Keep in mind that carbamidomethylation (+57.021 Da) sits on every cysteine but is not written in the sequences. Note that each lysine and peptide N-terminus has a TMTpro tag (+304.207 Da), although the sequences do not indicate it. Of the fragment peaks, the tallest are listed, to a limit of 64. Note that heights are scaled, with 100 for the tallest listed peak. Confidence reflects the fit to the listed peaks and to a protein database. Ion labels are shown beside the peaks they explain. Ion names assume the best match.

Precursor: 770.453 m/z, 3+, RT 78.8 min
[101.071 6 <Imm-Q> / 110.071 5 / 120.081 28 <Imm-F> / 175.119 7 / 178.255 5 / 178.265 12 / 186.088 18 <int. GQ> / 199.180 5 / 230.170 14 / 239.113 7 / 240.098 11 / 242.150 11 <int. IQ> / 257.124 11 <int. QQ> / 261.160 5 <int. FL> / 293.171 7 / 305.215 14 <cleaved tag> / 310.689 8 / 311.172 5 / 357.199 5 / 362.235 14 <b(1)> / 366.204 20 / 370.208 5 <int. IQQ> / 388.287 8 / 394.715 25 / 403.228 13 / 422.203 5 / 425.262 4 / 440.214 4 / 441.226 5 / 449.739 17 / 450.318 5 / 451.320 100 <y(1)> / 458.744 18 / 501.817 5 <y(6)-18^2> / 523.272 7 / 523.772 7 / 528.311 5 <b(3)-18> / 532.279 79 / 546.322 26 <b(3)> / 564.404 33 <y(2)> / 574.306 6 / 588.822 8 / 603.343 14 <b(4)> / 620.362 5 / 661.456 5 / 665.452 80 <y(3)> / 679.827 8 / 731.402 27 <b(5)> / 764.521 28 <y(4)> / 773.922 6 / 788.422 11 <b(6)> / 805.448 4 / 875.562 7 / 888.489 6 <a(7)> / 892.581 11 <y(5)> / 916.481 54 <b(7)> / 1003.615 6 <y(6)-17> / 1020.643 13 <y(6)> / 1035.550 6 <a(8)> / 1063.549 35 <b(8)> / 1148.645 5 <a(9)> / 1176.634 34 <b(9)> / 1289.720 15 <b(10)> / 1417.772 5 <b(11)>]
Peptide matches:
#1 GPSGQGQFLIQQVTLK	99%
Mods: only the fixed ones | Chemical formula: C92[13C]14H175N23[15N]4O29 | Matched intensity: 64% | Protein match: Mannosyl-oligosaccharide glucosidase (Mogs, Q80UM7) | Residues: 309-324 | Taxon: Mus musculus | Precursor neutral mass: 2308.337 Da

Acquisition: Derived from Mus musculus. Digestion: trypsin. The instrument in this experiment was Orbitrap Fusion Lumos; ions were fragmented by HCD.